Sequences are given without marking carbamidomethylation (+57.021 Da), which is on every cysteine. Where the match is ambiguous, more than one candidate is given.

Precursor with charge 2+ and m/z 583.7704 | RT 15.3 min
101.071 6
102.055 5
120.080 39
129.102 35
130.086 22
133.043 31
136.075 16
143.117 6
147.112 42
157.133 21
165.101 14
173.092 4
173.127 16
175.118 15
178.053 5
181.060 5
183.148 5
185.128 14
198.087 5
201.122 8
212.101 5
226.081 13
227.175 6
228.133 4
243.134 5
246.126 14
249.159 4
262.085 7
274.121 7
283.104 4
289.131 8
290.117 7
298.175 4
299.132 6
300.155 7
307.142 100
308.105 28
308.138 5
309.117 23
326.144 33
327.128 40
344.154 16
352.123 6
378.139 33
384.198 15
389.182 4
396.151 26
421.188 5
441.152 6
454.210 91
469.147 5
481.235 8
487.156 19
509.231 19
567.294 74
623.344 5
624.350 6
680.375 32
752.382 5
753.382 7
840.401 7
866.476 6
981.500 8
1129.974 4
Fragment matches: {"y1 +K": 147.112, "y2 +C": 307.142, "y3 +F": 454.210, "y4 +I": 567.294, "y5 +I": 680.375, "y6 +C": 840.401, "b2 +[Gln->pyro-Glu]-QN": 226.081, "b3 +T": 327.128, "b4 +C": 487.156, "y1-H2O": 129.102, "y1-NH3": 130.086, "y2-H2O": 289.131, "y2-NH3": 290.117, "b3-H2O": 309.117, "b4-H2O": 469.147, "a2": 198.087, "a3": 299.132, "internal II": 227.175, "internal CI-CO": 246.126, "internal TC": 262.085, "internal CI": 274.121, "internal FC": 308.105, "internal IFC": 421.188, "Q immonium": 101.071, "F immonium": 120.080, "C(cam) immonium": 133.043}
Top candidate: [Gln->pyro-Glu]-QNTCIIFCK (0.99)
Molecular formula: C50H79N13O15S2; Theoretical neutral mass: 1165.5260 Da; Precursor mass error: +0.2 ppm; Intensity explained: 64%; From protein: Large ribosomal subunit protein uL10 (rplp0, P22685); Organism: Dictyostelium discoideum

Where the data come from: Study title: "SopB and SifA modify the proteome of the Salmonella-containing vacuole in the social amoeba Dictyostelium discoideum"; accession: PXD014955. Species listed for the study: Dictyostelium discoideum and Salmonella enterica subsp. enterica serovar Typhimurium str. 14028S. Vacuole-enriched fractions run on NuPAGE 4-12% gel, each lane cut into 10 slices, reduced, alkylated, in-gel trypsin digestion, C18 desalting; nano-LC (EASY-nLC 1000, 15 cm C18, 30 min gradient) on Q Exactive Plus, DDA top-10 HCD. The sample: fraction: gel slice 4. For digestion, trypsin was used. Fragmentation by HCD.